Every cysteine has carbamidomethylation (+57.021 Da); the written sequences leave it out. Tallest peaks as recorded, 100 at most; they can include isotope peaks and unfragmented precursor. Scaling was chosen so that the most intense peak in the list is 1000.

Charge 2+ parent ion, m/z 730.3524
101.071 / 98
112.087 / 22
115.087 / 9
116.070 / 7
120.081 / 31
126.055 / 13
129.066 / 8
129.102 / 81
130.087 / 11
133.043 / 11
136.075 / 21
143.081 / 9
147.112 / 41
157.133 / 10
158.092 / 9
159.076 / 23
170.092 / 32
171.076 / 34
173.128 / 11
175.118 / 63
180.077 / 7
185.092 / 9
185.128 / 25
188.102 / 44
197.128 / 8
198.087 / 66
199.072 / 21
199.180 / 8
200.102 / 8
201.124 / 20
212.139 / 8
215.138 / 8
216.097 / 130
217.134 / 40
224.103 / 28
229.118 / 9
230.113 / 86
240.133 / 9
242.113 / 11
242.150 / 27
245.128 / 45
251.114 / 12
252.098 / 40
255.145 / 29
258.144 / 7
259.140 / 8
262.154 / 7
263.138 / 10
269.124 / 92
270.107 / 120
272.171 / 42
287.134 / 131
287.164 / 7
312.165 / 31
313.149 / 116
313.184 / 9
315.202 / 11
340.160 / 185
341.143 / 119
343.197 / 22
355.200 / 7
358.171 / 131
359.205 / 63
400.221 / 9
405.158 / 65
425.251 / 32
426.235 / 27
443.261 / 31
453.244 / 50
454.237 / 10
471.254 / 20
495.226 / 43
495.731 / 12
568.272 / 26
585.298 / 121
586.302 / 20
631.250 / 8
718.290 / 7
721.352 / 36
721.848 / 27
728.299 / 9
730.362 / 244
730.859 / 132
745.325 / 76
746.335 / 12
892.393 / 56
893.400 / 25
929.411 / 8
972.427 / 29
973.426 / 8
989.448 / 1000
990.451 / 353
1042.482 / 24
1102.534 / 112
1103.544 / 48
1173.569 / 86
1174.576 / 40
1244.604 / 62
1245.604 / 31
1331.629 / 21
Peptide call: QSAALPFCPESPR (0.99)
Mods: only the fixed ones | Chemical formula: C63H98N18O20S | Calculated monoisotopic mass: 1458.6925 Da | Precursor mass error: -1.6 ppm | Explained intensity: 78% | Bond coverage: 11 of 12 | From protein: Solute carrier family 2, facilitated glucose transporter member 3 (SLC2A3, P11169) | Neutral mass: 1458.690 Da | Order taken from the database: P9-E10
Annotation:
| m/z | ion |
|---|---|
| 175.118 | y1 |
| 272.171 | y2 |
| 359.205 | y3 |
| 585.298 | y5 |
| 745.325 | y6 |
| 892.393 | y7 |
| 989.448 | y8 |
| 495.226 | y8(2+) |
| 1102.534 | y9 |
| 1173.569 | y10 |
| 1244.604 | y11 |
| 1331.629 | y12 |
| 216.097 | b2 |
| 287.134 | b3 |
| 358.171 | b4 |
| 471.254 | b5 |
| 158.092 | y1-NH3 |
| 255.145 | y2-NH3 |
| 568.272 | y5-NH3 |
| 728.299 | y6-NH3 |
| 972.427 | y8-NH3 |
| 198.087 | b2-H2O |
| 199.072 | b2-NH3 |
| 269.124 | b3-H2O |
| 270.107 | b3-NH3 |
| 340.160 | b4-H2O |
| 341.143 | b4-NH3 |
| 453.244 | b5-H2O |
| 101.071 | a1 |
| 188.102 | a2 |
| 259.140 | a3 |
| 443.261 | a5 |
| 721.352 | precursor-H2O(2+) |
| 115.087 | internal-AA-CO |
| 143.081 | internal-AA |
| 157.133 | internal-AL-CO |
| 159.076 | internal-SA |
| 185.092 | internal-SP |
| 185.128 | internal-AL |
| 217.134 | internal-PF-CO |
| 230.113 | internal-SAA |
| 245.128 | internal-PF |
| 343.197 | internal-SAAL |
| 405.158 | internal-PFC |
| 631.250 | internal-PFCPE |
| 718.290 | internal-PFCPES |
| 112.087 | imm(R-NH3) |
| 120.081 | imm(F) |
| 133.043 | imm(C(cam)) |
| 495.731 | y8(2+) 13C |
| 586.302 | y5 13C |
| 721.848 | precursor-H2O(2+) 13C |
| 746.335 | y6 13C |
| 893.400 | y7 13C |
| 973.426 | y8-NH3 13C |
| 990.451 | y8 13C |
| 1103.544 | y9 13C |
| 1174.576 | y10 13C |
| 1245.604 | y11 13C |

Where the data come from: The sample was taken from Homo sapiens. Experimental condition: clinical group: rheumatoid arthritis; material: CD14+ monocytes; treatment: tocilizumab; time: 4 months; method: LC-MS/MS Q Exactive. Fragmentation mode: HCD.